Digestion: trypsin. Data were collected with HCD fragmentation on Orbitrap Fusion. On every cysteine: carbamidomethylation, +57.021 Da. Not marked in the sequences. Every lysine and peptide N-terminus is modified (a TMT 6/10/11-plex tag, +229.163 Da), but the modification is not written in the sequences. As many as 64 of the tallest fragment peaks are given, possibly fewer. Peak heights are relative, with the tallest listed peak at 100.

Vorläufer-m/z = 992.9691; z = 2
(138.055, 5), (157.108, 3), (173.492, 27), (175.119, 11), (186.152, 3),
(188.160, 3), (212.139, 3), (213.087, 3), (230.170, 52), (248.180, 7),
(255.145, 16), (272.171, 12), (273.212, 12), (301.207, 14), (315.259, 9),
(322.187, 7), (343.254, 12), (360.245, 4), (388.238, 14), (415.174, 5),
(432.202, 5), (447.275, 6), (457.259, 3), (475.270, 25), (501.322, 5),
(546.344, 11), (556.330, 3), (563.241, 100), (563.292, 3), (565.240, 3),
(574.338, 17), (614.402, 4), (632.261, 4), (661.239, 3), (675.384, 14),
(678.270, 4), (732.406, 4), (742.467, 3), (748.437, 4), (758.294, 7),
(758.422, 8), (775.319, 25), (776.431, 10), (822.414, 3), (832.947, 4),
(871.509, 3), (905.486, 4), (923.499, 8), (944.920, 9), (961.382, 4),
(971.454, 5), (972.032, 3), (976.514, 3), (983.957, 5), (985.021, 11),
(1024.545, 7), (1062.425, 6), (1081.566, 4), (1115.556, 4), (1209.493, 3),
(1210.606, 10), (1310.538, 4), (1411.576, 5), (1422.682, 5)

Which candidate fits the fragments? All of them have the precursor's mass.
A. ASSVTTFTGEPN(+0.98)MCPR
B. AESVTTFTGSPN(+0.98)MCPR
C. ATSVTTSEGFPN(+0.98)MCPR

Candidate A, ASSVTTFTGEPN(+0.98)MCPR.

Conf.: 0.99
Peak labels:
  157.11 y(1)-H2O
  175.12 y(1)
  213.09 int. PN(+0.98)
  230.17 cleaved tag
  255.15 y(2)-NH3
  272.17 y(2)
  273.21 a(1)
  301.21 b(1)
  360.25 a(2)
  388.24 b(2)
  415.17 y(3)-NH3
  432.20 y(3)
  447.28 a(3)
  457.26 b(3)-H2O
  475.27 b(3)
  546.34 a(4)
  556.33 b(4)-H2O
  563.24 y(4)
  574.34 b(4)
  661.24 y(5)-NH3
  675.38 b(5)
  678.27 y(5)
  748.44 a(6)
  758.29 y(6)-NH3
  758.42 b(6)-H2O
  775.32 y(6)
  776.43 b(6)
  905.49 b(7)-H2O
  923.50 b(7)
  961.38 y(8)
  983.96 p-H2O^2
  1024.55 b(8)
  1062.43 y(9)
  1081.57 b(9)
  1209.49 y(10)
  1210.61 b(10)
  1310.54 y(11)
  1411.58 y(12)
  1422.68 b(12)